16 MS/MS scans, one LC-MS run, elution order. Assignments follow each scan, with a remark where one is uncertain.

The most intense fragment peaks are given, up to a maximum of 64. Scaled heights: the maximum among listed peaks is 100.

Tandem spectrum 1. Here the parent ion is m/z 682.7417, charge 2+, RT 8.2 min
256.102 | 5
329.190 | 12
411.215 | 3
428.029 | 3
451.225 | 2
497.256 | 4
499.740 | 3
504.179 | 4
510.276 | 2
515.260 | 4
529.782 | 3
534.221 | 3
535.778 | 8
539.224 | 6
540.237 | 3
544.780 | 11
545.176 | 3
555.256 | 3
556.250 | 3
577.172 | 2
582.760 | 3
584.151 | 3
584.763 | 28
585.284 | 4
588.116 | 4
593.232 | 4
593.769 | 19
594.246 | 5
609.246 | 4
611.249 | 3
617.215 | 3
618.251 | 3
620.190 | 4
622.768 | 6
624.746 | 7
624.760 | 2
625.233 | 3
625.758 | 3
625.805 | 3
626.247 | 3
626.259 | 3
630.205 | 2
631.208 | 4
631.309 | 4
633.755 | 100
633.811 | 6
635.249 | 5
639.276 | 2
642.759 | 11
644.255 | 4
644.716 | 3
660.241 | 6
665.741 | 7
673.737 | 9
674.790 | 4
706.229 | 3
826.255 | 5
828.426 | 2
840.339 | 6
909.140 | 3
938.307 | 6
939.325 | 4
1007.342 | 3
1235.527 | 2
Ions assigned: none
Top hit: none found

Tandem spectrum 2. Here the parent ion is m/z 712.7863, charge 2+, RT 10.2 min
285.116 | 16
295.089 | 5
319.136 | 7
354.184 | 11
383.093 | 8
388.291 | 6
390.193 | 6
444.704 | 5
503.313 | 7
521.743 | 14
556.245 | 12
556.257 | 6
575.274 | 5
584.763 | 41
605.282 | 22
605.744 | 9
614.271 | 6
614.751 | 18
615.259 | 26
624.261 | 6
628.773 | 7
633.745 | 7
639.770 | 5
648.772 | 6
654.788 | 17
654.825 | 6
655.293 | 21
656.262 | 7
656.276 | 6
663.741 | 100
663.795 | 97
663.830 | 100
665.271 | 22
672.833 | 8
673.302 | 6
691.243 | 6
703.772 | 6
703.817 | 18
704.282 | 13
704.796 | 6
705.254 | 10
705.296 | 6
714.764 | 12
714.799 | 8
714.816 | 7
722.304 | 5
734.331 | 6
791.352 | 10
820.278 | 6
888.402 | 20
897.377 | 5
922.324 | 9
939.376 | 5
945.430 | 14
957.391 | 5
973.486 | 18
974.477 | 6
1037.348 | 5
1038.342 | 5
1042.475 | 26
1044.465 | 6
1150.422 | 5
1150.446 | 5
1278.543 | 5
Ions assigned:
285.12 b4-H3PO4
383.09 b4
390.19 y4
444.70 y10^2
521.74 y12^2
556.26 y13-H3PO4^2
584.76 y14-H3PO4^2
605.28 y7
633.75 y14^2
663.80 precursor-H3PO4^2
691.24 b8
703.77 precursor-H2O^2
704.28 precursor-NH3^2
722.30 b9-H3PO4
734.33 y8
791.35 y9
820.28 b9
888.40 y10
945.43 y11
1042.48 y12
Top hit: ASGS(ph)PGPGEGSAGGEK
Posterior probability: 95%
Not ruled out: n/a

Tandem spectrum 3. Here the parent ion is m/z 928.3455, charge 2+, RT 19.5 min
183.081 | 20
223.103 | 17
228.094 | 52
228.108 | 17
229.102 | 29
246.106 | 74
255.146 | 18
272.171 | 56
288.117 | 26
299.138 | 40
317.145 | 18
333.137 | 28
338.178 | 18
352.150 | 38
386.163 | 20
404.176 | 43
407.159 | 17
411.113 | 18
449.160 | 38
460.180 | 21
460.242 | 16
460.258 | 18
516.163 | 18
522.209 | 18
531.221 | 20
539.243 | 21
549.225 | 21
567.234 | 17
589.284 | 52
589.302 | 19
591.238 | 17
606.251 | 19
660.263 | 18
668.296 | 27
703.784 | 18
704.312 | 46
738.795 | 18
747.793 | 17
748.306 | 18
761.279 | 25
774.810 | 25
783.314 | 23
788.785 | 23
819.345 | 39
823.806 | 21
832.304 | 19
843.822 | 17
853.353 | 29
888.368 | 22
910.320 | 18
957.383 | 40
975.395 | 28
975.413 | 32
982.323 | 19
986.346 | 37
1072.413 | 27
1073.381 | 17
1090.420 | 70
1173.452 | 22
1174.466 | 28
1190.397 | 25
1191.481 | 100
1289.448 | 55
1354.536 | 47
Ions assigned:
228.09 b3-H2O
246.11 b3
255.15 y2-NH3
272.17 y2
299.14 b4-H2O
317.15 b4
352.15 int SYT
386.16 b5-H2O
404.18 b5
460.26 y4
539.24 a6
549.23 b6-H2O
567.23 b6
589.30 y5
668.30 b7
704.31 y6
761.28 y13-H2O^2
783.31 b8
819.35 y7
832.30 y15-H2O^2
888.37 y8-H3PO4
975.40 y9-H3PO4
986.35 y8
1073.38 y9
1090.42 y10-H3PO4
1191.48 y11-H3PO4
1289.45 y11
1354.54 y12-H3PO4
Top hit: SSAASYTDSS(ph)DDETSPR
Posterior probability: 90%
Not ruled out: SSAASYTDS(ph)SDDETSPR, 10%
The peaks do not settle the modification site.

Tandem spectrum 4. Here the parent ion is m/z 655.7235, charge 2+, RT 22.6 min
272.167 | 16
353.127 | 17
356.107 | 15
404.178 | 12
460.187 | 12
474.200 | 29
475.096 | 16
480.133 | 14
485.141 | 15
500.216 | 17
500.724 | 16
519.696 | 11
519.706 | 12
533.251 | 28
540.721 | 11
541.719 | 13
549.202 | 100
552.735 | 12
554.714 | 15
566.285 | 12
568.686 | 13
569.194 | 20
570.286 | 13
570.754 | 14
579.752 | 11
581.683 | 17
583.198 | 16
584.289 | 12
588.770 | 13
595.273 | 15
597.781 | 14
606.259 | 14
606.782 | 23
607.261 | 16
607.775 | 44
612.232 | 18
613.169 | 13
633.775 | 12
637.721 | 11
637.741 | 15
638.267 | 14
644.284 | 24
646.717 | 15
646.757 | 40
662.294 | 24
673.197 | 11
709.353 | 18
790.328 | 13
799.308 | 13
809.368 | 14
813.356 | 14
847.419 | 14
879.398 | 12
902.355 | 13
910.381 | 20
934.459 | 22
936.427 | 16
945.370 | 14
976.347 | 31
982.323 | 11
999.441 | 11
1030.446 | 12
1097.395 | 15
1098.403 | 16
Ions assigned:
272.17 y2
519.71 y8-H3PO4^2
533.25 y4
644.28 y5-H2O
646.72 precursor-H2O^2
662.29 y5
809.37 y6
976.35 y7
Top hit: SSC(cam)S(ph)FETC(cam)PR
Posterior probability: 80%
Not ruled out: n/a

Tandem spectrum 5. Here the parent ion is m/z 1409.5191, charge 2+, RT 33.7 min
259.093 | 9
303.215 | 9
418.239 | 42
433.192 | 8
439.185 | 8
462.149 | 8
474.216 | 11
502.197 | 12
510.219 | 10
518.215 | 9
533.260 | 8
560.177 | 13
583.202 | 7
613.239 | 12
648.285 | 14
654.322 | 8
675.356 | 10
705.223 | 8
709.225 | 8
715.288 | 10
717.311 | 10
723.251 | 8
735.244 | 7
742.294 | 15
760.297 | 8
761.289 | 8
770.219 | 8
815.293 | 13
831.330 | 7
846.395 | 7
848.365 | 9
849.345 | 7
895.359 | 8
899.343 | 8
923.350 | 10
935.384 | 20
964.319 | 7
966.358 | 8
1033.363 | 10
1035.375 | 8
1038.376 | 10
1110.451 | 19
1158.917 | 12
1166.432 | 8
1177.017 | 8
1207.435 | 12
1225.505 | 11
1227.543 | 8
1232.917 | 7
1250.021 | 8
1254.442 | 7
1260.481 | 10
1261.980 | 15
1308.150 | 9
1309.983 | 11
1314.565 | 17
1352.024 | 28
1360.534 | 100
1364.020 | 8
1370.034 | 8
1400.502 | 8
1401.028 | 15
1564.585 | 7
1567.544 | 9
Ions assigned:
259.09 int EE
303.22 y2
418.24 y3
533.26 y4
613.24 b6-H2O
648.29 y5
717.31 y6-H3PO4
742.29 b7-H2O
760.30 b7
815.29 y6
848.37 y7-H3PO4
895.36 a8
899.34 y16-H3PO4^2
923.35 b8
935.38 y8-H3PO4
1033.36 y8
1038.38 b9
1158.92 y19^2
1207.44 y10
1254.44 b11
1260.48 y22-H3PO4^2
1360.53 precursor-H3PO4^2
1400.50 precursor-H2O^2
1401.03 precursor-NH3^2
1564.59 y13
Top hit: SIGDEEEYDTDEIDSSSMS(ph)DDDRK
Posterior probability: 98%
Not ruled out: n/a

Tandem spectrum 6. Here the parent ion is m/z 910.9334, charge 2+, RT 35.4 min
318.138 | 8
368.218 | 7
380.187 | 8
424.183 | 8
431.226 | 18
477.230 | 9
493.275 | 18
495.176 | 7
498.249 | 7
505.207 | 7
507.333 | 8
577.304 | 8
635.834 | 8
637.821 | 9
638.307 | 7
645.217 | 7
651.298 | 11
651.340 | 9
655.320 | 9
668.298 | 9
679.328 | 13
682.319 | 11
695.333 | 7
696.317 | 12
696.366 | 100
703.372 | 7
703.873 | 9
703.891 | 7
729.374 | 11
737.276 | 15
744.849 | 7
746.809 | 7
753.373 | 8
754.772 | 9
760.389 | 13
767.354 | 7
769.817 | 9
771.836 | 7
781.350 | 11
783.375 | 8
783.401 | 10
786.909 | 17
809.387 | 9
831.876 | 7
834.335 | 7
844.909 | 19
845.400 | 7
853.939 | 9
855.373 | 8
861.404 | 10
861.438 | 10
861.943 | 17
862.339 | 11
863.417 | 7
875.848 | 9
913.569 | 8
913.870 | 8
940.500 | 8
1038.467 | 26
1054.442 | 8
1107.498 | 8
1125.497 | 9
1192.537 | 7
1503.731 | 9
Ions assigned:
318.14 y3
431.23 y4
493.28 int PPAIN
651.30 b11-H2O^2
696.37 y7
703.37 b13-H3PO4^2
703.87 b13-H3PO4^2 isotope
760.39 b14-H3PO4^2
783.40 y8
809.39 b14^2
844.91 b15^2
861.94 precursor-H3PO4^2
940.50 b8-H3PO4
1038.47 b8
1107.50 b9-H2O
1125.50 b9
1503.73 b13
Top hit: FLQKS(ph)PEQSPPAINAN
Posterior probability: 85%
Not ruled out: n/a

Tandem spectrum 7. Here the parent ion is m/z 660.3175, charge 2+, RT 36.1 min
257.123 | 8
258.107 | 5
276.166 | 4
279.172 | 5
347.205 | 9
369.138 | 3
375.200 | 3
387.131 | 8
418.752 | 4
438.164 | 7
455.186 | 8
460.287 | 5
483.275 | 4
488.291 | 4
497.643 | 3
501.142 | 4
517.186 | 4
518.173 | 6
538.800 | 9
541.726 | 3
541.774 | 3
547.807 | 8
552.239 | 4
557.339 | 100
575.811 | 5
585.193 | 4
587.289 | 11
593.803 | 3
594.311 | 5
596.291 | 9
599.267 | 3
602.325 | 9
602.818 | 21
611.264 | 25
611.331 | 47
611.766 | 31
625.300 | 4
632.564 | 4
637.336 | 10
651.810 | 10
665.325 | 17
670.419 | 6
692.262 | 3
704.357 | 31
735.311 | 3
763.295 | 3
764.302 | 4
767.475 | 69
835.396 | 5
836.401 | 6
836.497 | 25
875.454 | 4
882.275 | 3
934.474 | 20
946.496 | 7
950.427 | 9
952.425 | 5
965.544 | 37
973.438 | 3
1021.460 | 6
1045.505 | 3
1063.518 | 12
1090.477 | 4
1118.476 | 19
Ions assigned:
257.12 b3
258.11 int QE
276.17 y2
347.21 y3
369.14 b4-NH3
418.75 y8-H3PO4^2
455.19 b5-H3PO4
460.29 y4
483.28 y9-H3PO4^2
552.24 b6-H3PO4
557.34 y5
575.81 y11-H3PO4^2
587.29 y10-H2O^2
596.29 y10^2
611.33 precursor-H3PO4^2
651.81 precursor-NH3^2
665.33 b7-H3PO4
670.42 y6
735.31 a7
763.30 b7
767.48 y7
836.50 y8-H3PO4
875.45 b9-H3PO4
934.47 y8
946.50 b10-H3PO4
965.54 y9-H3PO4
973.44 b9
1045.51 y9-H2O
1063.52 y9
Top hit: AGQES(ph)PLPLATR
Posterior probability: 99%
Not ruled out: n/a

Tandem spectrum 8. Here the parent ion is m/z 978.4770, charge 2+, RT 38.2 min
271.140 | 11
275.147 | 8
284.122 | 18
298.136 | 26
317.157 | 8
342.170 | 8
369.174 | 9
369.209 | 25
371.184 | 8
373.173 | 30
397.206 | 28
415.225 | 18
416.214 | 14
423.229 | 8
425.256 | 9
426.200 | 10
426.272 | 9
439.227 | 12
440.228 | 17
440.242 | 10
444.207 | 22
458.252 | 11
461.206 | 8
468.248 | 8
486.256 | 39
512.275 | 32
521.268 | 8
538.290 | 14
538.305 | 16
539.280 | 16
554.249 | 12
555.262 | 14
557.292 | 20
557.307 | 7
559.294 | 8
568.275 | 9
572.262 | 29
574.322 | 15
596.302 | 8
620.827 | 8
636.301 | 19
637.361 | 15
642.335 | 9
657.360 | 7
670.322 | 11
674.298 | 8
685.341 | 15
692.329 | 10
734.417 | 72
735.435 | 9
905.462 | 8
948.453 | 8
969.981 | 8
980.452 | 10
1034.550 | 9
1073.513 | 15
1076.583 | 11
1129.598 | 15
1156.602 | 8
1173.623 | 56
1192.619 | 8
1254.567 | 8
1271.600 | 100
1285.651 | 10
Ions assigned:
271.14 int AAQ
298.14 b3-H2O
373.17 int DSVA
397.21 b4-H2O
415.23 b4
439.23 y3
468.25 b5-H2O
486.26 b5
521.27 y4-NH3
538.31 y4
539.28 b6-H2O
557.29 b6
636.30 y11^2
637.36 y5
657.36 a7
685.34 b7
734.42 y6
969.98 precursor-NH3^2
1073.51 y9
1076.58 y10-H3PO4
1173.62 y11-H3PO4
1254.57 y11-NH3
1271.60 y11
Top hit: IDSVAAQPTATS(ph)PVVYTR
Posterior probability: 90%
Not ruled out: n/a

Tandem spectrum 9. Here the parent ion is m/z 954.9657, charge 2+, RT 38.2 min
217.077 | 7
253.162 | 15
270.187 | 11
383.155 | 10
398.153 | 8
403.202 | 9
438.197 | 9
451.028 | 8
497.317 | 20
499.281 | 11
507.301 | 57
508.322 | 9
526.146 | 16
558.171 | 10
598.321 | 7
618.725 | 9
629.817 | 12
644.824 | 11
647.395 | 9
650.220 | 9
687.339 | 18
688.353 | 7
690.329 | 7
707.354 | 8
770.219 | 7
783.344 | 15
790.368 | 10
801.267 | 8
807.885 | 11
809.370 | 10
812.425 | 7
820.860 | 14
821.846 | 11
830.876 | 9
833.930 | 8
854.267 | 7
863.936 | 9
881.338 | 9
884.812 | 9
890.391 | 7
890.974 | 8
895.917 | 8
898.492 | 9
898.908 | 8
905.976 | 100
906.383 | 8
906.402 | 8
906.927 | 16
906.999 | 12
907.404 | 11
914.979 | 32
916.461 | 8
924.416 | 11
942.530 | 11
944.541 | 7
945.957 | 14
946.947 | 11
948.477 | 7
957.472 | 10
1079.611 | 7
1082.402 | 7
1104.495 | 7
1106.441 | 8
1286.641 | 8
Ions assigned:
253.16 b2-NH3
270.19 b2
507.30 b5-H3PO4
687.34 y13-H3PO4^2
688.35 y6-H2O
905.98 precursor-H3PO4^2
945.96 precursor-H2O^2
1104.50 b10
1286.64 y12-H2O
Top hit: IRPAS(ph)PATETVPAFSER
Posterior probability: 55%
Not ruled out: IRPASPATETVPAFS(ph)ER, 5%
The peaks do not settle the modification site.

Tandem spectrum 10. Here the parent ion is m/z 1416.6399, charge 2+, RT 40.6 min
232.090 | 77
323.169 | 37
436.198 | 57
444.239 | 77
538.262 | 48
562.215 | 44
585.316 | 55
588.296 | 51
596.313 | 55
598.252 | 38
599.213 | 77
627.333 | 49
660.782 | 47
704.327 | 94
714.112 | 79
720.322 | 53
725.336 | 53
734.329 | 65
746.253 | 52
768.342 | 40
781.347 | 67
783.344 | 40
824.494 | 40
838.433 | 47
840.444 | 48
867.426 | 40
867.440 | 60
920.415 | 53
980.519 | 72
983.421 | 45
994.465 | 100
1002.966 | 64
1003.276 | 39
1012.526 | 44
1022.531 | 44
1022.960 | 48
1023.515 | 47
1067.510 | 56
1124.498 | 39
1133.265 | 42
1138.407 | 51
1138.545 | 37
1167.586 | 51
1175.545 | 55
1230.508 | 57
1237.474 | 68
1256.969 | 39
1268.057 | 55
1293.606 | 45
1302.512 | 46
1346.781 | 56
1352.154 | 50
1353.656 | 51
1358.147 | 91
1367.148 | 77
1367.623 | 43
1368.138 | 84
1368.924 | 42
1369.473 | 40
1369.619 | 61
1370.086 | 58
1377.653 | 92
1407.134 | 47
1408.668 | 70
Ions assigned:
585.32 b6
781.35 y7
983.42 y18^2
1002.97 y19-H3PO4^2
1022.53 y9
1367.15 precursor-H3PO4^2
1407.13 precursor-H2O^2
Top hit: GSVILDSGHLS(ph)TASSSDDLKGEEGSFR isolated at M+1
Posterior probability: 15%
Not ruled out: GS(ph)VILDSGHLSTASSSDDLKGEEGSFR isolated at M+1, 10%; GSVILDS(ph)GHLSTASSSDDLKGEEGSFR isolated at M+1, 10%; GSVILDSGHLSTASSS(ph)DDLKGEEGSFR isolated at M+1, 10%
The peaks do not settle the modification site.

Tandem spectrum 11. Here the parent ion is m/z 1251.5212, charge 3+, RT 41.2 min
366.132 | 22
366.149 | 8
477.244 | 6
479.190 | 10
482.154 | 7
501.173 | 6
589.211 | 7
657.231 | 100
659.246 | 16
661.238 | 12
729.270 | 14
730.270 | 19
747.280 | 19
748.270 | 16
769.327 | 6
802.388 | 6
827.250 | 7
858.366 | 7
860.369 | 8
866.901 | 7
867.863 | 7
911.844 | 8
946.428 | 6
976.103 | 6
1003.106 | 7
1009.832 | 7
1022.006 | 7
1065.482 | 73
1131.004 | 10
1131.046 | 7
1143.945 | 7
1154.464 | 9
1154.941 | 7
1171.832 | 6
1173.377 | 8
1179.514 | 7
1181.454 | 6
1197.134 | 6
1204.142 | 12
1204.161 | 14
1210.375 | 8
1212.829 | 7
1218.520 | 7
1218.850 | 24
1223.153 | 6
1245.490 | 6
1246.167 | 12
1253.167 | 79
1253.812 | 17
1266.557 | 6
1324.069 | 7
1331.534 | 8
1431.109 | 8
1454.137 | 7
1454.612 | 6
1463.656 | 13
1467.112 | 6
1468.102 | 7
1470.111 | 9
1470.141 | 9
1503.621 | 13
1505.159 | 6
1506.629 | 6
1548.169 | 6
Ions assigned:
479.19 y4
589.21 b6
729.27 b8-H2O
730.27 b8-H2O isotope
747.28 b8
1065.48 y19^2
1179.51 y10
1218.52 precursor-H3PO4^3
1218.85 precursor-H3PO4^3 isotope
1454.14 y28-H3PO4^2
1454.61 y27^2
Top hit: AAEDDSASPPGAAS(ph)DAEPGDEERPGLQVDC(cam)VVC(cam)GDK isolated at M+1
Posterior probability: 30%
Not ruled out: AAEDDSAS(ph)PPGAASDAEPGDEERPGLQVDC(cam)VVC(cam)GDK isolated at M+1, 25%
The peaks do not settle the modification site.

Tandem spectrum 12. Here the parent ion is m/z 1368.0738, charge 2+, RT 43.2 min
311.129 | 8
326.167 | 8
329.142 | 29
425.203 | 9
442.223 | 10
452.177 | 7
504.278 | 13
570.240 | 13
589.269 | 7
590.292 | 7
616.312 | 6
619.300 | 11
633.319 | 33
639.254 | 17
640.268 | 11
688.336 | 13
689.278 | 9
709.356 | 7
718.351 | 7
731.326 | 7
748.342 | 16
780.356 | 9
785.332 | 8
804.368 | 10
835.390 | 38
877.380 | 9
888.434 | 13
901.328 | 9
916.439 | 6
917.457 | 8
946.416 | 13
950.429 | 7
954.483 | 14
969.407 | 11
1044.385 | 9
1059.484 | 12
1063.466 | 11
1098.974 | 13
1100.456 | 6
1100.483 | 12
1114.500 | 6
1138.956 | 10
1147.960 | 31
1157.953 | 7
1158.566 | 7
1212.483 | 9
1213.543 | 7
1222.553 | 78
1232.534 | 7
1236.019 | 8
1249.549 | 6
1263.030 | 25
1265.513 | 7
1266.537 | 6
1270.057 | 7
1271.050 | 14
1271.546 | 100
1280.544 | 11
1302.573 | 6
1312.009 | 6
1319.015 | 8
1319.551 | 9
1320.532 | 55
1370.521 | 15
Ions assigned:
590.29 y5
877.38 y8
946.42 b9
1044.39 y9
Top hit: LLGDSDSEEEQKEAASS(ph)GDDSGRDR isolated at M+2
Posterior probability: 25%
Not ruled out: LLGDSDSEEEQKEAAS(ph)SGDDSGRDR isolated at M+2, 15%; S(ph)VENGSGESDRLSNDSSSAVGDLESR isolated at M+1, 15%; LLGDSDSEEEQKEAASSGDDS(ph)GRDR isolated at M+2, 15%

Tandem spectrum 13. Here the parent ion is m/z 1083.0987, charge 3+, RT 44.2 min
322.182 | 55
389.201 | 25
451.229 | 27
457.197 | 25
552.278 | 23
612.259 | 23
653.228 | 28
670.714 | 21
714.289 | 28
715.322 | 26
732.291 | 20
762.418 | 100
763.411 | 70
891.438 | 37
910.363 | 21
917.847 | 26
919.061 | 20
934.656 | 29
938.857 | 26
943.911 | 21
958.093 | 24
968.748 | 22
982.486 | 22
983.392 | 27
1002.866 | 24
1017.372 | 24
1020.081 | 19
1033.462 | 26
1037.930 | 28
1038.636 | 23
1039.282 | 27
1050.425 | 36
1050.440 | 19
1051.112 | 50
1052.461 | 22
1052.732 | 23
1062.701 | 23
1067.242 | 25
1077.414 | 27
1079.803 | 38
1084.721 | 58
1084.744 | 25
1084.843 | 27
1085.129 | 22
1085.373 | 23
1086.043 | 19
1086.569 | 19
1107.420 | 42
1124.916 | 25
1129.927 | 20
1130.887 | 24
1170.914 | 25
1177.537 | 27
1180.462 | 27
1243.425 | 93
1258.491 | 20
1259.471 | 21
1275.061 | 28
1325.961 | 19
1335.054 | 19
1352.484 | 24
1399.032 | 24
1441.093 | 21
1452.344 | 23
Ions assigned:
322.18 y2
451.23 y3
552.28 y4
714.29 b6-H2O
732.29 b6
762.42 y6
1002.87 y16^2
1050.44 precursor-H3PO4^3
1077.41 precursor-NH3^3
1124.92 y18^2
1129.93 b20-H3PO4^2
1243.43 b21^2
1258.49 y21^2
1399.03 b24^2
Top hit: EEESKEPVADEEEEDS(ph)DDDVEPITEFR
Posterior probability: 65%
Not ruled out: EEES(ph)KEPVADEEEEDSDDDVEPITEFR, 20%
The peaks do not settle the modification site.

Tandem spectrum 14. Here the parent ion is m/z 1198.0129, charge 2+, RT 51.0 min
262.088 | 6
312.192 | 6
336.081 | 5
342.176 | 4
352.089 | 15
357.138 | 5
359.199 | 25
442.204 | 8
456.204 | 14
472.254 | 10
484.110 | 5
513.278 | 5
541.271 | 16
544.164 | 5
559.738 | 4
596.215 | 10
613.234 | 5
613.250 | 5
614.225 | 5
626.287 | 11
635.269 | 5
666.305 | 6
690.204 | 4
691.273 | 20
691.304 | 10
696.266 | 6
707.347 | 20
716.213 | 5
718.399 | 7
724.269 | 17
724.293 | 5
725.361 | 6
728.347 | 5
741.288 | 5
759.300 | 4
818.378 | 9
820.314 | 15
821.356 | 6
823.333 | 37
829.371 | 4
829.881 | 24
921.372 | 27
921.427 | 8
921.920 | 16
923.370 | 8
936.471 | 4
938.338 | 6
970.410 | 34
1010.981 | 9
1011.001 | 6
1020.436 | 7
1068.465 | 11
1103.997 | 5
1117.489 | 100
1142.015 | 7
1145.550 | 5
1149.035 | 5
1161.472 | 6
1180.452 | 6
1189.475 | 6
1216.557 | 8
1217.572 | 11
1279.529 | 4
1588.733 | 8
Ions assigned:
342.18 y3-NH3
352.09 int PSS(ph)
357.14 b4
359.20 y3
456.20 b5
472.25 int PFQV
691.27 y6
724.27 int PSS(ph)PFQ
820.31 y7
829.37 y15-H3PO4^2
921.37 y8
921.43 y17-H3PO4^2
970.41 y17^2
1020.44 y9
1068.47 y19^2
1117.49 y10
1149.04 precursor-H3PO4^2
1161.47 b11-H2O
1189.48 precursor-NH3^2
1216.56 y11
1588.73 y14
Top hit: DGSPVPSS(ph)PFQVPVTEGC(cam)DPSR
Posterior probability: 85%
Not ruled out: DGSPVPS(ph)SPFQVPVTEGC(cam)DPSR, 10%
The peaks do not settle the modification site.

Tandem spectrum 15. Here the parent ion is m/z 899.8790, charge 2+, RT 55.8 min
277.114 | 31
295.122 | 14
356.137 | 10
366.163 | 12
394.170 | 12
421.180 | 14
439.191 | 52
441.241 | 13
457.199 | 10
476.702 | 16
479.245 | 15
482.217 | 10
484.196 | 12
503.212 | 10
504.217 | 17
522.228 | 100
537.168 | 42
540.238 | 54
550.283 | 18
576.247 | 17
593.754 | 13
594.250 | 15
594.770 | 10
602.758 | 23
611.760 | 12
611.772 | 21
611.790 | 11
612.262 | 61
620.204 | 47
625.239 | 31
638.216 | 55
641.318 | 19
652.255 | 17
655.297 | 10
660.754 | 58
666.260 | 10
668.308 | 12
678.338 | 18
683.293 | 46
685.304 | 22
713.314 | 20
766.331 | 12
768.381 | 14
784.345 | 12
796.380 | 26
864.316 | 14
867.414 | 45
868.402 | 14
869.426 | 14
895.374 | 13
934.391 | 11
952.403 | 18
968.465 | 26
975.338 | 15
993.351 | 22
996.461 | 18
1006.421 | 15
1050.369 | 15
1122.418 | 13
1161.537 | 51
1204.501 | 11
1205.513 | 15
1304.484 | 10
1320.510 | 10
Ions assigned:
277.11 y2-H2O
295.12 y2
366.16 y3
439.19 b5-H3PO4
479.25 y4
537.17 b5
540.24 b6-H3PO4
550.28 y5
612.26 int PEEGAQ
620.20 b6-H2O
638.22 b6
678.34 y6
766.33 b8-H3PO4
864.32 b8
895.37 b9-H3PO4
952.40 b10-H3PO4
975.34 b9-H2O
993.35 b9
1050.37 b10
1161.54 y11
1320.51 b13
Top hit: SS(ph)PGQTPEEGAQALAEF
Posterior probability: 60%
Not ruled out: S(ph)SPGQTPEEGAQALAEF, 35%
The peaks do not settle the modification site.

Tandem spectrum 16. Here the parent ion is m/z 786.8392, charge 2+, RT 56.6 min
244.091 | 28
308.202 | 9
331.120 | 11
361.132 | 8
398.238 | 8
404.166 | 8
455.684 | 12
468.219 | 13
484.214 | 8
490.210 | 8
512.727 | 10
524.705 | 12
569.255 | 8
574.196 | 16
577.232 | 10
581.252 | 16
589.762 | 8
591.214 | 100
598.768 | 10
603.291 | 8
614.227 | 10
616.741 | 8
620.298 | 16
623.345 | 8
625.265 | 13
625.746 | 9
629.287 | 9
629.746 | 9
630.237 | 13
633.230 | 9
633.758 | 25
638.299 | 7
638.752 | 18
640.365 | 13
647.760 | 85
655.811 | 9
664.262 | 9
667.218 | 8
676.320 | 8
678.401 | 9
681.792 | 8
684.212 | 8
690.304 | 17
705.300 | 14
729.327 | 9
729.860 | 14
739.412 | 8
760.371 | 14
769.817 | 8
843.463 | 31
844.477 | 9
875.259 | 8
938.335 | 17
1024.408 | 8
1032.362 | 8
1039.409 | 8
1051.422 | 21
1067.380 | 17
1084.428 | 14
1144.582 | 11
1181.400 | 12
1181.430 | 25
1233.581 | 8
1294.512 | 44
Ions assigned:
244.09 b2
331.12 b3
591.21 b10^2
598.77 b11-H3PO4^2
638.75 b11-H2O^2
647.76 b11^2
729.33 y12^2
739.41 y6-NH3
843.46 y7
1067.38 b9
1144.58 y10-H3PO4
1181.43 b10
1294.51 b11
Top hit: DQSTS(ph)MSHINLLF
Posterior probability: 65%
Not ruled out: DQST(ph)SMSHINLLF, 30%
The peaks do not settle the modification site.

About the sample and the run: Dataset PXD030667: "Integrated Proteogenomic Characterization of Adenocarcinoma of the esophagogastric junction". Taxonomy: Homo sapiens. Proteogenomic study of adenocarcinoma of the esophagogastric junction (AEG), profiling the proteome and phosphoproteome of tumor tissues and paired normal adjacent tissues from 103 untreated patients. Tumor versus normal differences and proteomic subtypes of tumors were examined. The proteins were cleaved with trypsin. Instrument for these spectra: autoflex.